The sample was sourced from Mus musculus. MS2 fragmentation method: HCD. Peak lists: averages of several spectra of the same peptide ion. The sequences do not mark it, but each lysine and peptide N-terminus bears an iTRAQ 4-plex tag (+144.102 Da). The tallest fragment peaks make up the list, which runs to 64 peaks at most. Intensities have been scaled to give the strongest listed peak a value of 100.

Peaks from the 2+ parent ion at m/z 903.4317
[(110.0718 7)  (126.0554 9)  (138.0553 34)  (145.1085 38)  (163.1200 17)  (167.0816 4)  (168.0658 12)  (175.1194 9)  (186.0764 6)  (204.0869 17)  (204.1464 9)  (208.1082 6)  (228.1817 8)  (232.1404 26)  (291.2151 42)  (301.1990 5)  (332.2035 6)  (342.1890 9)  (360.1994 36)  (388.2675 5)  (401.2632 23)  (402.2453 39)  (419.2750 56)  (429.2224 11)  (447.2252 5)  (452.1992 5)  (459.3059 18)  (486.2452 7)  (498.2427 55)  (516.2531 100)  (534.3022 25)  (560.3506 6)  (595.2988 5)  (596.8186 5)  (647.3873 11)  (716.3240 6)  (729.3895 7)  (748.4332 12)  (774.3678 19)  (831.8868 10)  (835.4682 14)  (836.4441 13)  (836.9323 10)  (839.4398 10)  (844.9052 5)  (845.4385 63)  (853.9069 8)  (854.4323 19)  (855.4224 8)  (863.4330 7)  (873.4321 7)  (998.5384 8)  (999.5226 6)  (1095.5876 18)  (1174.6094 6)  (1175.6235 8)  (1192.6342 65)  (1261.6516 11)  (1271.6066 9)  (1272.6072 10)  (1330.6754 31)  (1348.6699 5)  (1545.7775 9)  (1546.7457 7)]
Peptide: SQSS[Phospho]PPYSTIDQK (near certain, 98%)
Modified residues: phosphorylation on S4
Monoisotopic mass: 1804.8488 Da
Bond coverage: 12 of 12
From protein: Nik-related protein kinase (Nrk, Q9R0G8)
Protein positions: 847-859
Organism: Mus musculus
Annotation: tag ion at 145.1085, a1 at 204.1464, b1 at 232.1404, y1 at 291.2151, a2 at 332.2035, b2-H2O at 342.1890, b2 at 360.1994, y2-H2O at 401.2632, y2-NH3 at 402.2453, y2 at 419.2750, b3-H2O at 429.2224, b3 at 447.2252, b4-H3PO4 at 516.2531, y3 at 534.3022, y9^2+ at 596.8186, y4 at 647.3873, y5 at 748.4332, y6 at 835.4682, precursor-H3PO4^2+ at 854.4323, b7-H3PO4 at 873.4321, y7 at 998.5384, y8 at 1095.5876, b10-H3PO4 at 1174.6094, y9-NH3 at 1175.6235, y9 at 1192.6342, y10-H3PO4 at 1261.6516, y11-H3PO4 at 1348.6699